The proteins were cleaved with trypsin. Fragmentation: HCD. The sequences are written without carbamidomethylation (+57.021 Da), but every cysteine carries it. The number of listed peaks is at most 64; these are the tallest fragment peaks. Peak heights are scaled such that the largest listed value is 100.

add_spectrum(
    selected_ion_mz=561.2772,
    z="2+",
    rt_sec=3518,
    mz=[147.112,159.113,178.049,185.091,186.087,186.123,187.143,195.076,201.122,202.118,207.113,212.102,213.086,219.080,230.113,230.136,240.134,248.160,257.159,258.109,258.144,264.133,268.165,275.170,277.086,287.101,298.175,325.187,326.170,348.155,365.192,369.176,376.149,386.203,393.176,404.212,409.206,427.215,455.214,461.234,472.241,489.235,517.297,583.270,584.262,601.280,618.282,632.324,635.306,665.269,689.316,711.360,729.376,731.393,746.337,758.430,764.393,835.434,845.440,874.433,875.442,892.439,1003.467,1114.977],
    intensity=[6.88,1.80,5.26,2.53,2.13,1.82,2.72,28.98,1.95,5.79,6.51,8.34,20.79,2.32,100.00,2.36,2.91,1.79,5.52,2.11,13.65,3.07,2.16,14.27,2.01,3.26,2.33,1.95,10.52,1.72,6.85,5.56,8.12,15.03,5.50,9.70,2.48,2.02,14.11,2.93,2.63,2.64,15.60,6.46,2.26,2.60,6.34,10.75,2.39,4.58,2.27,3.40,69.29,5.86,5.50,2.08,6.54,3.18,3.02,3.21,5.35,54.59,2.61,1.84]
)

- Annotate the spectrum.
  147.112 -> y1, 202.118 -> a2, 212.102 -> b2-H2O, 213.086 -> b2-NH3, 230.113 -> b2, 257.159 -> y2-H2O, 258.109 -> int EQ, 258.144 -> y2-NH3, 275.170 -> y2, 326.170 -> int PDI, 365.192 -> y6++, 376.149 -> b3-NH3, 386.203 -> y3-H2O, 393.176 -> b3, 404.212 -> y3, 455.214 -> int PDIE, 489.235 -> int YPDI, 517.297 -> y4, 583.270 -> int PDIEQ, 632.324 -> y5, 711.360 -> y6-H2O, 729.376 -> y6, 874.433 -> y7-H2O, 892.439 -> y7, 1003.467 -> y8-NH3

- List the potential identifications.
  TQYPDIEQK
ID confidence: near certain, 99%
Lower-ranked matches: nothing close

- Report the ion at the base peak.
  Assignment for m/z 230.113: b2, i.e. the first 2 residues (TQ), charge 1+.

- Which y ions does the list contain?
  y1, y2, y3, y4, y5, y6 and y7.

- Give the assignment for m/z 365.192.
  Peak m/z 365.192 -> y6++: the last 6 residues (PDIEQK), charge 2+.